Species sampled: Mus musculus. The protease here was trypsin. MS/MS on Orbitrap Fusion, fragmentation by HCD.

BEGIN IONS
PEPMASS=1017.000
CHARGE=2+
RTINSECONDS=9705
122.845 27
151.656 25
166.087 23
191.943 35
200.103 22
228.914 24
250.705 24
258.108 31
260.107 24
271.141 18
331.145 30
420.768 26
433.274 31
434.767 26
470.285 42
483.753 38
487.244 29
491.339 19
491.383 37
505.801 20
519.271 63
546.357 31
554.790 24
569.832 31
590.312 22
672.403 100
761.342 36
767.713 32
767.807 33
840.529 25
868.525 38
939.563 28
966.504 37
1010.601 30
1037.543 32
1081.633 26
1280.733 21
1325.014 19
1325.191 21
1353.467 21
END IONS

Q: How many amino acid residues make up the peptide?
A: It has 18 residues.

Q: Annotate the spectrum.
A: y1 at 166.087, b2 at 433.274, b3 at 546.357, b7 at 966.504, b8 at 1037.543, b5-H3PO4 at 672.403, b7-H3PO4 at 868.525, b8-H3PO4 at 939.563, b9-H3PO4 at 1010.601, b10-H3PO4 at 1081.633, b13-H3PO4 at 1280.733, AAG internal at 200.103, AAAG internal at 271.141, AMQ internal at 331.145

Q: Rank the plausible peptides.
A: (tmtpro)-GALGS(ph)PVAAAGAAMQETF
Posterior probability: 0.99

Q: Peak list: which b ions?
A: b2, b3, b7 and b8.

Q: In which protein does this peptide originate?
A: Intracellular hyaluronan-binding protein 4 (Habp4, Q9JKS5), residues 3 to 20.

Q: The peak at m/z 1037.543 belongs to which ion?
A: m/z 1037.543 = b8; the first 8 residues (GALGSPVA), charge 1+.